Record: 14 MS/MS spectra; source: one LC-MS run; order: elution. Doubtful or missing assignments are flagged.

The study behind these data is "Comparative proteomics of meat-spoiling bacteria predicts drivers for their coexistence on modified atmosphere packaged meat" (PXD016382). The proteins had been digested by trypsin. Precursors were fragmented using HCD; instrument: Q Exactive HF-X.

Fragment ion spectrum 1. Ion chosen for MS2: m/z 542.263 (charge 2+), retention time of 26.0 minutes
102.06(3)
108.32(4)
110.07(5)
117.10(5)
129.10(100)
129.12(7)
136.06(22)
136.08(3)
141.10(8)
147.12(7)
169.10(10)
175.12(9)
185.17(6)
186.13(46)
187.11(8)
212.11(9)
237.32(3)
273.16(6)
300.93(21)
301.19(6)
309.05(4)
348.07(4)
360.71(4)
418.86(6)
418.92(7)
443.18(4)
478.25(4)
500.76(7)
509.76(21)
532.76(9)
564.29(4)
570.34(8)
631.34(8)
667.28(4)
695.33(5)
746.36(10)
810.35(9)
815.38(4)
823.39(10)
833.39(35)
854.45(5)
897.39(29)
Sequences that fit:
- GKSDMEIM(ox)R at M+1	probable
- GKSDM(ox)EIMR at M+1	outside chance
The site of the modification is ambiguous.
Elemental formula: C42H75N13O16S2
Matched peaks (top candidate): y1 = 175.12 | y4 = 564.29 | y5 = 695.33 | y6 = 810.35 | y7 = 897.39 | b2 = 186.13 | b3 = 273.16 | y5-CH4SO = 631.34 | y6-CH4SO = 746.36 | y7-CH4SO = 833.39 | b2-NH3 = 169.10 | prec-CH4SO++ = 509.76 | prec-H2O++ = 532.76 | immonium E = 102.06 | immonium R = 129.12

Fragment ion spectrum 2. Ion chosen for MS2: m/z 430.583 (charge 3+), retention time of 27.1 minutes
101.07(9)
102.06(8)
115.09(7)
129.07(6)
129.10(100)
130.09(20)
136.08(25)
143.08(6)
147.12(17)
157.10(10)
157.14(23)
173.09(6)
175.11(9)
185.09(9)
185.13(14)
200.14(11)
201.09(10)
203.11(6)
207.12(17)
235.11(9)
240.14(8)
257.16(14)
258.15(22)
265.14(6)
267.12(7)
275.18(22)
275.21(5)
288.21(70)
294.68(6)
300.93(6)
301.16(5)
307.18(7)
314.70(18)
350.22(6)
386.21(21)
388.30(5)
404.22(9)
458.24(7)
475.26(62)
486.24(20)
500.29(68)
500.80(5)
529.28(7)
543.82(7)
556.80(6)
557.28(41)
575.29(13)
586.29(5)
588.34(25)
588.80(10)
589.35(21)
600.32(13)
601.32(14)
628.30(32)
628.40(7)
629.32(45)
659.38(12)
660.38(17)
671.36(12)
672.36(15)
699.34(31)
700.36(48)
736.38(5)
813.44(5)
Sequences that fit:
- TTSPEANTVIKK at M+1	favoured
Matched peaks: y1 = 147.12 | y2 = 275.21 | y3 = 388.30 | y10++ = 543.82 | b2 = 203.11 | y1-H2O = 129.10 | y1-NH3 = 130.09 | b2-H2O = 185.09 | a2 = 175.11 | immonium E = 102.06

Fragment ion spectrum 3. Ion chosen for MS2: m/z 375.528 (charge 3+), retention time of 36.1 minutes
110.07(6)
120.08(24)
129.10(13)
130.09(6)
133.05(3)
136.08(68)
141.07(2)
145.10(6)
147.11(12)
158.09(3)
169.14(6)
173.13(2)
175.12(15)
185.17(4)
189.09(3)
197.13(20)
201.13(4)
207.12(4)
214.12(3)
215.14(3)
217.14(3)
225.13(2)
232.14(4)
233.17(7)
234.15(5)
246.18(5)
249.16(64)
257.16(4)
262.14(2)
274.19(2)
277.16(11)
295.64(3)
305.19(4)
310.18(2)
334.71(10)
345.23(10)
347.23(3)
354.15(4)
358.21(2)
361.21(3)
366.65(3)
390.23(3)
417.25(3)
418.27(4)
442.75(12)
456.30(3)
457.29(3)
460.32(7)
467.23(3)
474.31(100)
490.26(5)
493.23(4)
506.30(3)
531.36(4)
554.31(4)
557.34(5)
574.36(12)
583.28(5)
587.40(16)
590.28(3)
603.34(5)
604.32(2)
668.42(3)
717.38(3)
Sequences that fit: none found

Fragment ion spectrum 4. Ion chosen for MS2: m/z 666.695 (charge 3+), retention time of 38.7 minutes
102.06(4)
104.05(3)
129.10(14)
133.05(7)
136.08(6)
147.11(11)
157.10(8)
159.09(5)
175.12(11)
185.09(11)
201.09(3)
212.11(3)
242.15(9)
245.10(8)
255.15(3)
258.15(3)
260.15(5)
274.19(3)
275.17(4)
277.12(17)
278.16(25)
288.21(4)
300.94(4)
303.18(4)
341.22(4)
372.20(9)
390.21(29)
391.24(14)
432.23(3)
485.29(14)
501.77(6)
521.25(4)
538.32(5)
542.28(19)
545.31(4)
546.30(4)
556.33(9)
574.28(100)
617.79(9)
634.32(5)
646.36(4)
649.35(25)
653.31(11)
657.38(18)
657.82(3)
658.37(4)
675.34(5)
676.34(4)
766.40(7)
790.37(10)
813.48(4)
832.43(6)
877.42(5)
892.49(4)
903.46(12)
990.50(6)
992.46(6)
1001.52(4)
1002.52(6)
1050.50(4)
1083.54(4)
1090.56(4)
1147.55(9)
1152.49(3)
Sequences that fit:
- GGSVLMKPAAEGSGVTAGGPVR	outside chance
Matched peaks: y1 = 175.12 | y2 = 274.19 | y5 = 485.29 | y6 = 556.33 | b21-H2O++ = 903.46 | immonium M = 104.05

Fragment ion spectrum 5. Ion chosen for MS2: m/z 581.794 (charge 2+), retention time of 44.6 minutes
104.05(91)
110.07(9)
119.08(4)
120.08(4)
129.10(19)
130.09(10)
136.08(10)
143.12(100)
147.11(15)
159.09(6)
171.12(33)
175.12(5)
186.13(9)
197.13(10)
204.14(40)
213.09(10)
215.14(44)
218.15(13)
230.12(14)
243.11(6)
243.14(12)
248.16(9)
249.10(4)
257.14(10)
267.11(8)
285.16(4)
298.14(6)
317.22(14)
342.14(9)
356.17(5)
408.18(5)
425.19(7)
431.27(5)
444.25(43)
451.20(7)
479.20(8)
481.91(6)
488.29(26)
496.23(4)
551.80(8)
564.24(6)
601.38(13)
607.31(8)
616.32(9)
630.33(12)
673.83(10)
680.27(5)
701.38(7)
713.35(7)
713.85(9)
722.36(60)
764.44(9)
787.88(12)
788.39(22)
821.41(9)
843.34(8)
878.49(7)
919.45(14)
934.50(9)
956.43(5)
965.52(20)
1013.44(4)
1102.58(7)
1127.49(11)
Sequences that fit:
- EIMSAWPEAK at M+1	secure
Elemental formula: C52H80N12O16S
Matched peaks: y1 = 147.11 | y2 = 218.15 | y4 = 444.25 | y5 = 630.33 | y6 = 701.38 | y8 = 919.45 | b2 = 243.14 | y1-H2O = 129.10 | y1-NH3 = 130.09 | b3-H2O = 356.17 | a2 = 215.14 | int. PEA = 298.14 | immonium M = 104.05 | immonium W = 159.09

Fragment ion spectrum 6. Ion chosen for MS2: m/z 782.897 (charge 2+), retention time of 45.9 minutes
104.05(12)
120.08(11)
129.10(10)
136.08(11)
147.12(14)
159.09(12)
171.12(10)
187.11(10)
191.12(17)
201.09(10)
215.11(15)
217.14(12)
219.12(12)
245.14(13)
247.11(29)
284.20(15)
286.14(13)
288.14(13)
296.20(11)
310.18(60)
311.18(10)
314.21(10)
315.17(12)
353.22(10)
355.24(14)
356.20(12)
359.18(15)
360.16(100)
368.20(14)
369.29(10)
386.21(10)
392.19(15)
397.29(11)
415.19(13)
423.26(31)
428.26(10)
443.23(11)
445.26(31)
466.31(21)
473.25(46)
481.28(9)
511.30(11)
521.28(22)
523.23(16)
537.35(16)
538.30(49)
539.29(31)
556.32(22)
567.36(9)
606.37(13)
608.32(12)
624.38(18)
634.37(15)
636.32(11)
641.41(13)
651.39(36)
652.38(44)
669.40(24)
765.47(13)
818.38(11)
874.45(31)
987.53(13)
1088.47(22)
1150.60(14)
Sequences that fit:
- DVAEYISNQAEVAR	favoured
Matched peaks: y8 = 874.45 | y9 = 987.53 | y10 = 1150.60 | b2 = 215.11 | b3 = 286.14 | b4 = 415.19 | a2 = 187.11 | immonium Y = 136.08

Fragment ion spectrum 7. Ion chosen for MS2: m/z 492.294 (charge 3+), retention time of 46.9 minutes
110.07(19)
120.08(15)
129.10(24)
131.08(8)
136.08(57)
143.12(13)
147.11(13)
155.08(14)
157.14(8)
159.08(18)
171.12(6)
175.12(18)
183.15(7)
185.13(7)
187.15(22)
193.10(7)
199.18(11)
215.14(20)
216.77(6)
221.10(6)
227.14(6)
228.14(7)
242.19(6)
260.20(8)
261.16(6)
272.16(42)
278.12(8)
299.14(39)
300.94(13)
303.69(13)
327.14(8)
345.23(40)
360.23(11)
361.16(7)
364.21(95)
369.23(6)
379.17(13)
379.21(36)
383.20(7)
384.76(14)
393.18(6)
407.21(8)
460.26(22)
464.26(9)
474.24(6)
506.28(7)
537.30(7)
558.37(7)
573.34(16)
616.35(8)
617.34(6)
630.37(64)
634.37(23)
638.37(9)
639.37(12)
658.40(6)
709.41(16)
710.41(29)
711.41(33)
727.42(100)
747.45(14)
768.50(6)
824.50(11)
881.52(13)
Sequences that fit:
- LKQTYLPGLDGIR at M+1	secure
Elemental formula: C67H112N18O19
Matched peaks: y1 = 175.12 | y3 = 345.23 | y4 = 460.26 | y5 = 573.34 | y6 = 630.37 | y7 = 727.42 | y7++ = 364.21 | b2 = 242.19 | b5 = 634.37 | b6 = 747.45 | y7-H2O = 709.41 | b5-H2O = 616.35 | b5-NH3 = 617.34 | int. GL-CO = 143.12 | int. PG = 155.08 | int. GL = 171.12 | int. PGLD = 383.20 | int. QTY = 393.18 | immonium Y = 136.08 | y7-H2O isotope = 710.41

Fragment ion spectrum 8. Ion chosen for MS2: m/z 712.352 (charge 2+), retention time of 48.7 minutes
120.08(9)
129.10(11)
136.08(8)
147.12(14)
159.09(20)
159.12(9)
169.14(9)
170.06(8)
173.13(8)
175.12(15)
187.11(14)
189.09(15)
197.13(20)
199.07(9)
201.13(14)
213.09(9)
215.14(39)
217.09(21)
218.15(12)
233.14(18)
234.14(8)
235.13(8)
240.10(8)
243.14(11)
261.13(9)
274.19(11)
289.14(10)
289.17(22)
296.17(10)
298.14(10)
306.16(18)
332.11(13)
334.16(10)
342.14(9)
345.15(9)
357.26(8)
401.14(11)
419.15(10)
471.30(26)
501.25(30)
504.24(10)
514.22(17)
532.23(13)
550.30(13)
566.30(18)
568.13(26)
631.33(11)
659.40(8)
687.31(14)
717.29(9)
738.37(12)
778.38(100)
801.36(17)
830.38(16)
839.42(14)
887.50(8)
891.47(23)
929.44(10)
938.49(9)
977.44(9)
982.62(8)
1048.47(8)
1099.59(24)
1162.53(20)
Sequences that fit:
- SEDSLIPDYEVR at M+1	secure
Elemental formula: C61H95N15O24
Matched peaks: y1 = 175.12 | y2 = 274.19 | y4 = 566.30 | y6 = 778.38 | y7 = 891.47 | b2 = 217.09 | b3 = 332.11 | b4 = 419.15 | b5 = 532.23 | b2-H2O = 199.07 | b4-H2O = 401.14 | b5-H2O = 514.22 | a2 = 189.09 | a5 = 504.24 | immonium Y = 136.08

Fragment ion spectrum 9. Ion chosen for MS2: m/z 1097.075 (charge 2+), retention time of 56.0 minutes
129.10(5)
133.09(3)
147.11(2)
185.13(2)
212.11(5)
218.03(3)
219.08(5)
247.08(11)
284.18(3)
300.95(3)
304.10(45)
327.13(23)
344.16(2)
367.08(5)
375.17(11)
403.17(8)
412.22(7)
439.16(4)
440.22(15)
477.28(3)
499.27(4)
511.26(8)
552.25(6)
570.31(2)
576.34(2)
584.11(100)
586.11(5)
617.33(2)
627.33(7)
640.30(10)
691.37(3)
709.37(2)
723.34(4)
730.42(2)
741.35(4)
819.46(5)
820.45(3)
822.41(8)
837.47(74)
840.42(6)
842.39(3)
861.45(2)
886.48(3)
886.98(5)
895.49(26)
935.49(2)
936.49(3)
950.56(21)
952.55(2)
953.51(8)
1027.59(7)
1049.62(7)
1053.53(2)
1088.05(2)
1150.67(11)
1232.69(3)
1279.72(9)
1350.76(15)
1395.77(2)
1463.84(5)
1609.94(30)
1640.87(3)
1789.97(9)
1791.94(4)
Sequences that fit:
- DMGVPNDIAETVIPLGANTHK at M+1	secure
Elemental formula: C94H154N26O32S
Matched peaks: y1 = 147.11 | y2 = 284.18 | y4 = 499.27 | y5 = 570.31 | y6 = 627.33 | y8 = 837.47 | y9 = 950.56 | y10 = 1049.62 | y11 = 1150.67 | y12 = 1279.72 | y13 = 1350.76 | y14 = 1463.84 | y17 = 1789.97 | y17++ = 895.49 | b2 = 247.08 | b3 = 304.10 | b4 = 403.17 | b8 = 842.39 | y1-H2O = 129.10 | y8-H2O = 819.46 | y17-H2O++ = 886.48 | y17-NH3++ = 886.98 | a2 = 219.08 | a4 = 375.17 | prec-NH3++ = 1088.05 | int. IA = 185.13 | int. PN = 212.11 | int. PND = 327.13 | int. GANT = 344.16 | int. PNDI = 440.22 | int. PNDIA = 511.26 | int. PNDIAE = 640.30

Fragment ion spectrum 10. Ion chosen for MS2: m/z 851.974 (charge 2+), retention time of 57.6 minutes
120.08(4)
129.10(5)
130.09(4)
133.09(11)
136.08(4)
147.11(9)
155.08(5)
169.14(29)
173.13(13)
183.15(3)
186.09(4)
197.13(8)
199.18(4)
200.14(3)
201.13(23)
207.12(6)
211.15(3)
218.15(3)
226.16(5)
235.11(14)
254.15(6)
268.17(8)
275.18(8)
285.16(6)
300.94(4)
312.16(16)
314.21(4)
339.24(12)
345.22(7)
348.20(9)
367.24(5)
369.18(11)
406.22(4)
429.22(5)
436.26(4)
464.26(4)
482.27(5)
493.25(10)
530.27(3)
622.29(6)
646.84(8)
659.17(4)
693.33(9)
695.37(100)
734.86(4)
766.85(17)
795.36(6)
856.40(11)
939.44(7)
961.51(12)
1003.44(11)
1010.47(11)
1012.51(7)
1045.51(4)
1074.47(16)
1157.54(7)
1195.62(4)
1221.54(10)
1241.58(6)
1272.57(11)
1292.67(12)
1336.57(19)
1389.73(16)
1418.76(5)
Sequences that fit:
- SILPPSFPYLNEPTK	secure
Elemental formula: C81H123N17O23
Matched peaks: y1 = 147.11 | y3 = 345.22 | y8 = 961.51 | y10 = 1195.62 | y11 = 1292.67 | y11++ = 646.84 | y12 = 1389.73 | y12++ = 695.37 | b2 = 201.13 | b3 = 314.21 | y1-H2O = 129.10 | y1-NH3 = 130.09 | a2 = 173.13 | int. PPSF = 429.22 | immonium F = 120.08 | immonium Y = 136.08

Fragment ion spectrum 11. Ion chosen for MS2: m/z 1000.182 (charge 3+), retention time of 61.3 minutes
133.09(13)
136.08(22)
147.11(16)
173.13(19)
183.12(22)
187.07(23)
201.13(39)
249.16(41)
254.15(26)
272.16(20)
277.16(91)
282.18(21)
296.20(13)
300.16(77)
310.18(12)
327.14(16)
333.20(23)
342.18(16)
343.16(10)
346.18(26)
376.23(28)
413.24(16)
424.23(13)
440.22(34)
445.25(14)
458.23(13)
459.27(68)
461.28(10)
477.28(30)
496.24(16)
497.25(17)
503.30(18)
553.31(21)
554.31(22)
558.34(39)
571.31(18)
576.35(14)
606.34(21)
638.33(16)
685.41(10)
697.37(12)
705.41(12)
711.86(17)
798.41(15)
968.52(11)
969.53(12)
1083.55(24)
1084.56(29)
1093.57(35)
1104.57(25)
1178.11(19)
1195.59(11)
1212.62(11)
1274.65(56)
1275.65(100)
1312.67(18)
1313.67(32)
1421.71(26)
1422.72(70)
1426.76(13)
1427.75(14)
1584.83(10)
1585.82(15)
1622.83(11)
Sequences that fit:
- VTAADSVFPFAQAETAWLPN(deam)KTDIYNK	favoured
- VTAADSVFPFAQAETAWLPNKTDIYN(deam)K	outside chance
The site of the modification is ambiguous.
Matched peaks (top candidate): y1 = 147.11 | y3 = 424.23 | y9 = 1093.57 | y19++ = 1104.57 | y20++ = 1178.11 | b2 = 201.13 | b3 = 272.16 | b5 = 458.23 | b2-H2O = 183.12 | b3-H2O = 254.15 | b5-H2O = 440.22 | a2 = 173.13 | immonium Y = 136.08

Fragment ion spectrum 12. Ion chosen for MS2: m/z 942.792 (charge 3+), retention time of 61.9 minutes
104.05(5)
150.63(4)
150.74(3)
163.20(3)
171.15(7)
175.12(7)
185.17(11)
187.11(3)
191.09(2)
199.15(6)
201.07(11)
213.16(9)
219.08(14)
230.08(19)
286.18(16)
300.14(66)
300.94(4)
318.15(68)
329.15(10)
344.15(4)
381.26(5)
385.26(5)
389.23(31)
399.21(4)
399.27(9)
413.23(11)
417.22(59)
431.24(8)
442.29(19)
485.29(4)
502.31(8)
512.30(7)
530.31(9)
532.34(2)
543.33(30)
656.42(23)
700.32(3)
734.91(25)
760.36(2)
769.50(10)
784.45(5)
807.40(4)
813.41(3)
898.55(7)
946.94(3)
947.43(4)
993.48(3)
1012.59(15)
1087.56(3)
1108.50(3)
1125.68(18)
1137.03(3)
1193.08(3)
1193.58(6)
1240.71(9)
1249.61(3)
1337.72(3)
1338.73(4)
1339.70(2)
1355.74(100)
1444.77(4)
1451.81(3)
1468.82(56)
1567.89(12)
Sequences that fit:
- NN(deam)VLLELHPGAGGTESQDWC(cam)DMLLR	uncertain
- N(deam)NVLLELHPGAGGTESQDWC(cam)DMLLR	outside chance
The site of the modification is ambiguous.
Matched peaks (top candidate): y1 = 175.12 | y4 = 532.34 | y6 = 807.40 | y7 = 993.48 | y8 = 1108.50 | y17++ = 946.94 | y21++ = 1193.08 | y22++ = 1249.61 | b2 = 230.08 | b3 = 329.15 | immonium M = 104.05 | y17++ isotope = 947.43 | y21++ isotope = 1193.58

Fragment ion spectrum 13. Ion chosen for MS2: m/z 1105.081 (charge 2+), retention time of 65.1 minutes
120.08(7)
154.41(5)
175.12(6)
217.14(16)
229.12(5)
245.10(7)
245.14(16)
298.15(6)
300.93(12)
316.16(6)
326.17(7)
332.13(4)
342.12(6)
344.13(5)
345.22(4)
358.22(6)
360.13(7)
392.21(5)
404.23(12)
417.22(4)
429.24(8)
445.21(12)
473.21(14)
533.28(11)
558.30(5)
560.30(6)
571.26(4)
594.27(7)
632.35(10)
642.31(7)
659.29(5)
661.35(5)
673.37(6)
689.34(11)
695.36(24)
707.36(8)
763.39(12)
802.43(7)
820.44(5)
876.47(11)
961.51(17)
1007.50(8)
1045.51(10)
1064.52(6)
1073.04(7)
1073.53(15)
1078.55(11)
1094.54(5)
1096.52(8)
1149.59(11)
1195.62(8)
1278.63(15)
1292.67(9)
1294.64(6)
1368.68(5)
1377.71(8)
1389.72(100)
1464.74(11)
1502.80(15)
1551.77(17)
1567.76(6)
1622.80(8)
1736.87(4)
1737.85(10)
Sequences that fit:
- MIFN(deam)SILPPSFPYLNEPTK	probable
Elemental formula: C105H157N21O29S
Matched peaks: y3 = 345.22 | y8 = 961.51 | y10 = 1195.62 | y11 = 1292.67 | y12 = 1389.72 | y12++ = 695.36 | y13 = 1502.80 | b2 = 245.14 | b3 = 392.21 | b5 = 594.27 | b6 = 707.36 | b7 = 820.44 | b6-H2O = 689.34 | b7-H2O = 802.43 | a2 = 217.14 | int. N(deam)SI-H2O = 298.15 | int. N(deam)SI = 316.16 | immonium F = 120.08

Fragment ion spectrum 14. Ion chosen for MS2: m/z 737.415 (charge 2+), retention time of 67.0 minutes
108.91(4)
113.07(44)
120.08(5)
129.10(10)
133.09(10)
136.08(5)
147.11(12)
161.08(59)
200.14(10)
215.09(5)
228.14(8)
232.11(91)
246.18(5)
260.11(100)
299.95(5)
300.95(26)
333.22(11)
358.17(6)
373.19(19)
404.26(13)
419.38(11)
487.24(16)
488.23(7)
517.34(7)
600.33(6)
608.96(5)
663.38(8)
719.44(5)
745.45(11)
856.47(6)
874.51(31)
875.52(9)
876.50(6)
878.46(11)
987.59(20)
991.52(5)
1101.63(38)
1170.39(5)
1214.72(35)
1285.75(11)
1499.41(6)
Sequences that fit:
- (cam)-MALNIEDIIASVK	favoured
- M(cam)ALNIEDIIASVK	outside chance
The site of the modification is ambiguous.
Matched peaks (top candidate): y1 = 147.11 | y2 = 246.18 | y3 = 333.22 | y4 = 404.26 | y5 = 517.34 | y7 = 745.45 | y8 = 874.51 | y9 = 987.59 | y10 = 1101.63 | y11 = 1214.72 | y12 = 1285.75 | b2 = 260.11 | b3 = 373.19 | b4 = 487.24 | b5 = 600.33 | y1-H2O = 129.10 | a1 = 161.08 | a2 = 232.11 | int. LN-CO = 200.14 | int. LN = 228.14 | int. IED = 358.17